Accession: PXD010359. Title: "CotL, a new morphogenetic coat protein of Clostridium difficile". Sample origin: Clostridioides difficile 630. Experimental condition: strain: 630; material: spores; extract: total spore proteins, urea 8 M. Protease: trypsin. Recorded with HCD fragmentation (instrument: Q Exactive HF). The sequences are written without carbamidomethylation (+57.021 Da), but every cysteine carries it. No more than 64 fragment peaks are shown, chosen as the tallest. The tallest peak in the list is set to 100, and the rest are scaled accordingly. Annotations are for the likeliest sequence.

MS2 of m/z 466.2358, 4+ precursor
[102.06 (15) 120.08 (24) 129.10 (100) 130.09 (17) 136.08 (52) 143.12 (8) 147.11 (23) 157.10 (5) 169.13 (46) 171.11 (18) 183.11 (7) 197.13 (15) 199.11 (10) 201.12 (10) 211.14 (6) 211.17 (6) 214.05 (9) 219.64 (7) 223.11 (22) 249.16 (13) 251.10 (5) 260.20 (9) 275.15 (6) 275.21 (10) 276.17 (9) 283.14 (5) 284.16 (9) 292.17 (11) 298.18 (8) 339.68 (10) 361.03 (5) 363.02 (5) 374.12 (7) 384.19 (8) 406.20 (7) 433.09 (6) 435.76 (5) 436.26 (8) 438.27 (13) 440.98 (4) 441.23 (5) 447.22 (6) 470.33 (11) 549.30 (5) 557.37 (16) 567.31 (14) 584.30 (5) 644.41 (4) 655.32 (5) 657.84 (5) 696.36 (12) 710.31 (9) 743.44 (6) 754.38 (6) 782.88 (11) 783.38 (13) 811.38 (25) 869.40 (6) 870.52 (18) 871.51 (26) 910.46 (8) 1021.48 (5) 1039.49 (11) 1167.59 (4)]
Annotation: 102.06 [imm. E] | 120.08 [imm. F] | 129.10 [y1-H2O] | 130.09 [y1-NH3] | 136.08 [imm. Y] | 147.11 [y1] | 169.13 [int(PV-CO)] | 171.11 [a2] | 197.13 [int(PV)] | 199.11 [b2] | 219.64 [y3^2] | 223.11 [int(SY-CO)] | 251.10 [int(SY)] | 275.15 [y4-H2O^2] | 275.21 [y2] | 276.17 [int(FK)] | 284.16 [y4^2] | 292.17 [int(YK)] | 298.18 [b3] | 339.68 [y5-H2O^2] | 374.12 [int(N[Deamidated]EE)] | 406.20 [y6^2] | 438.27 [y3] | 440.98 [y14^4] | 441.23 [y14^4 M+1] | 447.22 [y7-NH3^2] | 549.30 [y4-H2O] | 567.31 [y4] | 584.30 [y9^2] | 657.84 [y10^2] | 696.36 [y5] | 782.88 [y12^2] | 783.38 [y12^2 M+1] | 811.38 [y6] | 910.46 [y7] | 1021.48 [y8-H2O] | 1039.49 [y8] | 1167.59 [y9]
Interpretation: TPVSYFKEVN[Deamidated]EEYKK (prob. 0.99)
Formula: C86H128N18O28
Calculated mass: 1860.9145 Da
Error: -0.2 ppm
Explained intensity: 72%
Cleavages seen: 13 of 14
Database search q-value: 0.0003
Stretches of unproven order: S4-Y5